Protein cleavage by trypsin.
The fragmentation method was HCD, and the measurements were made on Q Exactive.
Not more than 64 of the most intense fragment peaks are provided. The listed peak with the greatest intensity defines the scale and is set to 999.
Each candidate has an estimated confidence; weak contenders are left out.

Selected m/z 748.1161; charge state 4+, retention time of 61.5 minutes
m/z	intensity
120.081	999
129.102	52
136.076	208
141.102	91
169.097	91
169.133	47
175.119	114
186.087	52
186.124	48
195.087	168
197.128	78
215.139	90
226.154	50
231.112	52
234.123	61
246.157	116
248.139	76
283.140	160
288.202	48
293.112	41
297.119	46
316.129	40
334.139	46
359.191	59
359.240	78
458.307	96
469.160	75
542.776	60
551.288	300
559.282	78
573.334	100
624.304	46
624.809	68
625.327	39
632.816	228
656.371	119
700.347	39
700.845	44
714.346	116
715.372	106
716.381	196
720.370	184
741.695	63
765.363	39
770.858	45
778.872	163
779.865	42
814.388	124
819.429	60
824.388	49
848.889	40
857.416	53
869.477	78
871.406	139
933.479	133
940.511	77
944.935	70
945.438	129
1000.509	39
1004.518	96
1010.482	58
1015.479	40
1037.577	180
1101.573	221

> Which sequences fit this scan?
GHNC[+57.0215]PKPVLNFYEANFPANVM[+15.9949]DVIAR
ID confidence: 99%

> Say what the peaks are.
{"120.081": "Imm-F", "136.076": "Imm-Y", "141.102": "int(PA-CO)", "169.097": "int(PA)", "169.133": "int(PV-CO)", "175.119": "y1", "186.087": "int(AN)", "195.087": "b2", "197.128": "int(PV)", "226.154": "int(PK)", "246.157": "y2", "283.140": "int(PAN)", "293.112": "int(YE)", "359.240": "y3", "458.307": "y4", "469.160": "b4", "542.776": "y10-NH3++", "551.288": "y10++", "559.282": "b10++", "573.334": "y5", "624.304": "b11-NH3++", "624.809": "b11-NH3++ 13C", "632.816": "b11++", "656.371": "y6-CH4SO", "714.346": "b12++", "720.370": "y6", "778.872": "b13++", "814.388": "b14++", "869.477": "y8-CH4SO", "871.406": "b15++", "933.479": "y8", "944.935": "b16++", "945.438": "b16++ 13C", "1004.518": "y9", "1037.577": "y10-CH4SO", "1101.573": "y10"}

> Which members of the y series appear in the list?
y1, y2, y3, y4, y5, y6, y8, y9 and y10.

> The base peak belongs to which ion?
m/z 120.081 is labelled Imm-F, which refers to the immonium ion of phenylalanine.